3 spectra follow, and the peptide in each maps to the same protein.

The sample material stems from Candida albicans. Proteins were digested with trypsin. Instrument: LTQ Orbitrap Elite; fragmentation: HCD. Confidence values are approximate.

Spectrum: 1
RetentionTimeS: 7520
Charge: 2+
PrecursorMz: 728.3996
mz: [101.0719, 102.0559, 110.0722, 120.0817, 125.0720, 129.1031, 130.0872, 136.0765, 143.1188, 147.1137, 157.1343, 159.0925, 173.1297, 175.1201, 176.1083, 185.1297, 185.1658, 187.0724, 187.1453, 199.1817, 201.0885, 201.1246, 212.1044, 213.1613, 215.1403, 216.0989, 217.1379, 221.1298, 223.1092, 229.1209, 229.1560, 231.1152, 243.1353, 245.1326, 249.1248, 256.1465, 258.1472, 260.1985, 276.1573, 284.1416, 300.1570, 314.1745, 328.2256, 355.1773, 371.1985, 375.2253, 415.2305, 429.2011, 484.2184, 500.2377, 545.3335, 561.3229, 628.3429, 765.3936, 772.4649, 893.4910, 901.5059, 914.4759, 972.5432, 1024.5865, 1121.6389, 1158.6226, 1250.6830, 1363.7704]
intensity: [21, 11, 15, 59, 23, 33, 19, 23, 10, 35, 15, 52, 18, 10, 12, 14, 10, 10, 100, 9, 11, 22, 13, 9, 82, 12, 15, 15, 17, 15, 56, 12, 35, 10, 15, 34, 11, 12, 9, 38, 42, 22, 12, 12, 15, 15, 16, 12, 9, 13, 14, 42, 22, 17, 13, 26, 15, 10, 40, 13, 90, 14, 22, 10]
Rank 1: LSPWAEVQGIVEK [very high]
Annotated peaks: [(147.1137, "y1"), (276.1573, "y2"), (375.2253, "y3"), (545.3335, "y5"), (772.4649, "y7"), (901.5059, "y8"), (972.5432, "y9"), (1158.6226, "y10"), (628.3429, "y11++"), (201.1246, "b2"), (129.1031, "y1-H2O"), (130.0872, "y1-NH3"), (258.1472, "y2-H2O"), (765.3936, "b7-H2O"), (173.1297, "a2"), (300.1570, "int. AEV"), (355.1773, "int. PWA"), (101.0719, "imm. Q"), (102.0559, "imm. E"), (159.0925, "imm. W")]

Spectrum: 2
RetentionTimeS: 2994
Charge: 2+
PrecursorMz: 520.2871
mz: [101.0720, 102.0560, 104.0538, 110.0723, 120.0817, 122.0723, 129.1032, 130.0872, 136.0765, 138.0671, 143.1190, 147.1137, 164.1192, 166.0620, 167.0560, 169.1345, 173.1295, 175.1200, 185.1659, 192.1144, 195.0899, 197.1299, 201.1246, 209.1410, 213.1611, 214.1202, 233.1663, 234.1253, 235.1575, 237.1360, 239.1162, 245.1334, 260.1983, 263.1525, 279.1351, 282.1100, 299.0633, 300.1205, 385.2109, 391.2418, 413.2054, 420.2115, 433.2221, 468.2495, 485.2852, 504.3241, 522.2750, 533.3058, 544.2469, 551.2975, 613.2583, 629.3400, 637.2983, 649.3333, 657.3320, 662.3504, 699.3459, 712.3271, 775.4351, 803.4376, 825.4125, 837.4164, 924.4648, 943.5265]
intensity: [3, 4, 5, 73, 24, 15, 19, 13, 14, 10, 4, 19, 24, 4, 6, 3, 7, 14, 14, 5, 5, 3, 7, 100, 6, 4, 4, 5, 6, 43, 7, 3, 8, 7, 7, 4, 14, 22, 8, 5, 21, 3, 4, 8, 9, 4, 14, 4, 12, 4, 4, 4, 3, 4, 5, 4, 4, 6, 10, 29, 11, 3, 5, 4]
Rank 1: HVPSDLMLK [very high]
Annotated peaks: [(147.1137, "y1"), (260.1983, "y2"), (391.2418, "y3"), (504.3241, "y4"), (803.4376, "y7"), (237.1360, "b2"), (649.3333, "b6"), (129.1032, "y1-H2O"), (130.0872, "y1-NH3"), (209.1410, "a2"), (169.1345, "int. VP-CO"), (197.1299, "int. VP"), (245.1334, "int. LM"), (282.1100, "int. PSD-H2O"), (300.1205, "int. PSD"), (413.2054, "int. PSDL"), (544.2469, "int. PSDLM"), (657.3320, "int. PSDLML"), (104.0538, "imm. M"), (110.0723, "imm. H")]

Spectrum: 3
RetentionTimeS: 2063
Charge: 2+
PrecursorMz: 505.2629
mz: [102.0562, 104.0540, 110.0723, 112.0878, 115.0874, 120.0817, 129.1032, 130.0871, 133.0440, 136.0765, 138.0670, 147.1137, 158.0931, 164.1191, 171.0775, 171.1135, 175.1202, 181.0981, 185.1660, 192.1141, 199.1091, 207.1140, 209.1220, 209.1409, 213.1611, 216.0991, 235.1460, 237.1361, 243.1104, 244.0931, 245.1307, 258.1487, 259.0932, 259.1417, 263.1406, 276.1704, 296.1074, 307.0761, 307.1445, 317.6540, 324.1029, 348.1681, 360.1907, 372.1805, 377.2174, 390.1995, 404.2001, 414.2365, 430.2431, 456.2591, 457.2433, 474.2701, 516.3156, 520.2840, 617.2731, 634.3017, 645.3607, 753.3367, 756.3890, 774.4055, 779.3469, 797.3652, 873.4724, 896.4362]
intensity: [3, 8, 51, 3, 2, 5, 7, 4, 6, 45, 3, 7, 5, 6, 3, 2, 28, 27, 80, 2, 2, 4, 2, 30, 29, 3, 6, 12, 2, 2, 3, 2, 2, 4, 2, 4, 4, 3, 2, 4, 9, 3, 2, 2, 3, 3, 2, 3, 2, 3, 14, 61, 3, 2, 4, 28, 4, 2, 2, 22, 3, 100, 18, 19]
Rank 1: IVYC(+57.02)PTTR [very high]
Annotated peaks: [(175.1202, "y1"), (276.1704, "y2"), (377.2174, "y3"), (474.2701, "y4"), (634.3017, "y5"), (317.6540, "y5++"), (797.3652, "y6"), (896.4362, "y7"), (213.1611, "b2"), (158.0931, "y1-NH3"), (259.1417, "y2-NH3"), (360.1907, "y3-NH3"), (456.2591, "y4-H2O"), (457.2433, "y4-NH3"), (617.2731, "y5-NH3"), (185.1660, "a2"), (171.1135, "int. PT-CO"), (181.0981, "int. PT-H2O"), (199.1091, "int. PT"), (235.1460, "int. VY-CO"), (263.1406, "int. VY"), (296.1074, "int. YC(+57.02)-CO"), (324.1029, "int. YC(+57.02)"), (112.0878, "imm. R-NH3"), (133.0440, "imm. C(cam)"), (136.0765, "imm. Y")]
Another precursor seems to contribute: HVEELIDR (2+, m/z 505.77): b2 237.1361, y4 516.3156, y5 645.3607, y6 774.4055, y7 873.4724

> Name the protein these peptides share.
Probable NADPH dehydrogenase (CAALFM_C601420CA, Q5A4J9).

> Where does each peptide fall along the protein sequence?
IVYCPTTR (27-34), HVPSDLMLK (48-56), LSPWAEVQGIVEK (245-257).

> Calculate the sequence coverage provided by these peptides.
Coverage by residue: 30 of 413 (7%).